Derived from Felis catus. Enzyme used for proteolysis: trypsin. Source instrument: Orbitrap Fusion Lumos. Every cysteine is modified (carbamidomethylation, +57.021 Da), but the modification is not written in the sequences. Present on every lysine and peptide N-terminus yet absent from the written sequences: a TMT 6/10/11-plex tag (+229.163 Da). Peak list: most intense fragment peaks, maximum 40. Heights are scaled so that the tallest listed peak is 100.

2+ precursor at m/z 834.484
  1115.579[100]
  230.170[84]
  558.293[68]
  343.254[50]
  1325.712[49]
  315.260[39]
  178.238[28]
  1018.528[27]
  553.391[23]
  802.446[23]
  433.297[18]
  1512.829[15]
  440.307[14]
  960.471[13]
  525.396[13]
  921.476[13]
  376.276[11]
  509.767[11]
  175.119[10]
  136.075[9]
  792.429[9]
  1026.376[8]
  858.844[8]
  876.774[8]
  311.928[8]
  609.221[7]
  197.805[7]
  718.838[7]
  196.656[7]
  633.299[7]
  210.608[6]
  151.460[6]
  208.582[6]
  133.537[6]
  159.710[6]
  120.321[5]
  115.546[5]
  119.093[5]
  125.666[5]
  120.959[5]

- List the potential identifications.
  1) LPLPPEETEGK, 0.99

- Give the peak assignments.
  cleaved tag	230.170
a1	315.260
b1	343.254
y1	376.276
y2	433.297
b2	440.307
y7²⁺	509.767
a3	525.396
b3	553.391
y8²⁺	558.293
y5	792.429
y6	921.476
y7	1018.528
y8	1115.579
y10	1325.712

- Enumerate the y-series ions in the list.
  y1, y2, y5, y6, y7, y8 and y10.

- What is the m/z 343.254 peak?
  Peak m/z 343.254 -> b1: the first residue (L), charge 1+.